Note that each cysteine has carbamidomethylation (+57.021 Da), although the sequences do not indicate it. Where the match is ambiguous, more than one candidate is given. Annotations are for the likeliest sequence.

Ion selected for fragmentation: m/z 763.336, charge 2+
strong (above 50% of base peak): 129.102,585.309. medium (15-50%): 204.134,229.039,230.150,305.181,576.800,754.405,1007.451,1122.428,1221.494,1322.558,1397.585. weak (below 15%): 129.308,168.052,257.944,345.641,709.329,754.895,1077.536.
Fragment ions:
y2 204.13
y3 305.18
y9 1007.45
b9 1122.43
b10 1221.49
b11 1322.56
y12 1397.59
Rank 1: KCTESEEEEVTKG - fairly high
Chemical formula: C60H100N16O28S
Calculated mass: 1524.6614 Da
Intensity explained: 35%
Backbone bonds with an ion: 5 of 12
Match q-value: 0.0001
Source protein: Ubiquitin carboxyl-terminal hydrolase 14 (USP14, P54578)
Residues: 256-268
Protein's organism: Homo sapiens

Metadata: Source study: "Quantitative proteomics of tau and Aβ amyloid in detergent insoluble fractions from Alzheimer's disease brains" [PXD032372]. Source species: Homo sapiens. Conditions of this sample: material: frontal cortex; clinical group: Alzheimer's disease. Proteins were subjected to digestion with Lys-N. Spectra were recorded on Orbitrap Eclipse using HCD fragmentation.